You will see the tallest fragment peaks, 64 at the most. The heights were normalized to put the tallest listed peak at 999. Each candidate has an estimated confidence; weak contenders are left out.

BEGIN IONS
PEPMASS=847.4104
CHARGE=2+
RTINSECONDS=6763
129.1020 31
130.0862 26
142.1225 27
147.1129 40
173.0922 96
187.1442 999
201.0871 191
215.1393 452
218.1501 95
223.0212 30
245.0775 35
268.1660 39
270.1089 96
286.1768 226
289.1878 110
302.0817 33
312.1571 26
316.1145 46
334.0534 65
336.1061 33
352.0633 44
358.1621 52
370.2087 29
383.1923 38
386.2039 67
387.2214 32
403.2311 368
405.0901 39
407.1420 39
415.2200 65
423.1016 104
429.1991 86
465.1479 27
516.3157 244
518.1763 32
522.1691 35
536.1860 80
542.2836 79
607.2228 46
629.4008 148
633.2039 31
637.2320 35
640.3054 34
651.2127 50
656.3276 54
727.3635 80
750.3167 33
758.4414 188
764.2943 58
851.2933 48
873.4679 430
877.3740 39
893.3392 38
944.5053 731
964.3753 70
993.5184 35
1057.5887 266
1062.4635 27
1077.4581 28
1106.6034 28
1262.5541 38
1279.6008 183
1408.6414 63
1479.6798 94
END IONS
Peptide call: TIAEC(+119.00)LADELINAAK, 90%
Elemental formula: C70H120N18O26S2
Theoretical neutral mass: 1692.8063 Da
Share of listed intensity explained: 85%
Cleavages seen: 13 of 14
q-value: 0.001
Protein match: Small ribosomal subunit protein uS7 (RPS5, P46782)
Organism: Homo sapiens
Residues whose order the peaks leave open: T1-I2
Peak identities:
m/z 129.1020: y1-H2O
m/z 130.0862: y1-NH3
m/z 147.1129: y1
m/z 173.0922: int AE-CO
m/z 187.1442: a2
m/z 201.0871: int AE
m/z 215.1393: b2
m/z 218.1501: y2
m/z 245.0775: int DE
m/z 268.1660: b3-H2O
m/z 286.1768: b3
m/z 289.1878: y3
m/z 316.1145: int ADE
m/z 334.0534: int EC(+119.00)-H2O
m/z 336.1061: int C(+119.00)L
m/z 352.0633: int EC(+119.00)
m/z 358.1621: int DEL
m/z 370.2087: int INAA
m/z 386.2039: y4-NH3
m/z 387.2214: a4
m/z 403.2311: y4
m/z 405.0901: int AEC(+119.00)-H2O
m/z 407.1420: int C(+119.00)LA
m/z 415.2200: b4
m/z 423.1016: int AEC(+119.00)
m/z 429.1991: int LADE
m/z 465.1479: int EC(+119.00)L
m/z 516.3157: y5
m/z 522.1691: int C(+119.00)LAD
m/z 536.1860: int IAEC(+119.00)
m/z 629.4008: y6
m/z 637.2320: b5
m/z 640.3054: y11²⁺
m/z 750.3167: b6
m/z 758.4414: y7
m/z 873.4679: y8
m/z 944.5053: y9
m/z 1057.5887: y10
m/z 1279.6008: y11
m/z 1408.6414: y12
m/z 1479.6798: y13

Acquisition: The biological material was derived from Homo sapiens. The sample: strain: HCCLM3; material: cells; treatment: ionizing irradiation; extract: CRTC2 pull-down, tryptic digest. The digestion used trypsin. Recorded with HCD fragmentation (instrument: Orbitrap Eclipse).